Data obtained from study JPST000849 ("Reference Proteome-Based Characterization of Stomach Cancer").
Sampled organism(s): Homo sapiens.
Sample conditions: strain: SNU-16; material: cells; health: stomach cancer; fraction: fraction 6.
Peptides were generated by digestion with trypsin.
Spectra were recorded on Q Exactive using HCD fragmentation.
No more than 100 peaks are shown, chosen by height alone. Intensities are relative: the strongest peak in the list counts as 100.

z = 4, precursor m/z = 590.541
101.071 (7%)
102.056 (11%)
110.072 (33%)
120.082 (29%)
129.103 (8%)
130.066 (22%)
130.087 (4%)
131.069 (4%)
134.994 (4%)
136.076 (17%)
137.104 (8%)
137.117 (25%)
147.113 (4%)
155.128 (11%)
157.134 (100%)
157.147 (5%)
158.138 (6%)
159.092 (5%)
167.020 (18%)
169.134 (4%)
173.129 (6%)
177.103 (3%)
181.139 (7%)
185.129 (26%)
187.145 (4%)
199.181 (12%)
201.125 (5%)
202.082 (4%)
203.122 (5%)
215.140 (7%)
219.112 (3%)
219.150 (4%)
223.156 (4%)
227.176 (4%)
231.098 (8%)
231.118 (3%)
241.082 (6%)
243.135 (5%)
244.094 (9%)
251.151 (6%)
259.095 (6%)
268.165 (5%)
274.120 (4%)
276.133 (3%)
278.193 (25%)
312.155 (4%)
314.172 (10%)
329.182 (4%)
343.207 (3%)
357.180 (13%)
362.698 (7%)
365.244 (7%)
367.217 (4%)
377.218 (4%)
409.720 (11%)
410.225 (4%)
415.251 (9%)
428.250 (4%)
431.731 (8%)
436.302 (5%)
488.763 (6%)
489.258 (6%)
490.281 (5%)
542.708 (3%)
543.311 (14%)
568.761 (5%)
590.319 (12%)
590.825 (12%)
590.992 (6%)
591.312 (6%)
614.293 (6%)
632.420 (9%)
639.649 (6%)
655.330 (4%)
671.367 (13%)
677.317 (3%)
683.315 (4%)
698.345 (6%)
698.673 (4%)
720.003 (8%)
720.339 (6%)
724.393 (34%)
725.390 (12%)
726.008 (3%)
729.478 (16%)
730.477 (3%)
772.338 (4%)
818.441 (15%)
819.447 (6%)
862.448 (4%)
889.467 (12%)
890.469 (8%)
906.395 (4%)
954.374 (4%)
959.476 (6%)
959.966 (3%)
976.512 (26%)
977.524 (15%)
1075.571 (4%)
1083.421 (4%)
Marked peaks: 181.14 [y1 +R[+6.0201]], 278.19 [y2 +P], 415.25 [y3 +H], 543.31 [y4 +Q], 671.37 [y5 +Q], 818.44 [y6 +F], 409.72 [y6²⁺], 889.47 [y7 +A], 976.51 [y8 +S], 488.76 [y8²⁺], 1075.57 [y9 +V], 639.65 [y16³⁺], 185.13 [b2 +AI], 314.17 [b3 +E], 959.48 [y8-NH3], 683.32 [b12-H2O²⁺], 157.13 [a2], 173.13 [internal TV-CO], 201.13 [internal TV], 215.14 [internal IE-CO], 219.11 [internal AF], 231.10 [internal EE-CO], 241.08 [internal EE-H2O], 243.14 [internal IE], 259.10 [internal EE], 276.13 [internal FQ], 101.07 [Q immonium], 102.06 [E immonium], 110.07 [H immonium], 120.08 [F immonium], 159.09 [W immonium], 158.14 [a2 13C], 410.23 [y6²⁺ 13C], 819.45 [y6 13C], 890.47 [y7 13C]
Best candidate: AIEEGVNHM[+15.9949]WTVSAFQQHPR[+6.0201]
Estimated probability: 0.98
Alternatives: -
Modifications: oxidation on M9 and a heavy SILAC label on R20
Elemental formula: C97[13C]6H153N31O31S
Calculated monoisotopic mass: 2358.1271 Da
Backbone bonds with an ion: 12 of 19
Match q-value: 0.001
Measured neutral mass: 2358.135 Da
Residues whose order the peaks leave open: A1-I2, G5-T11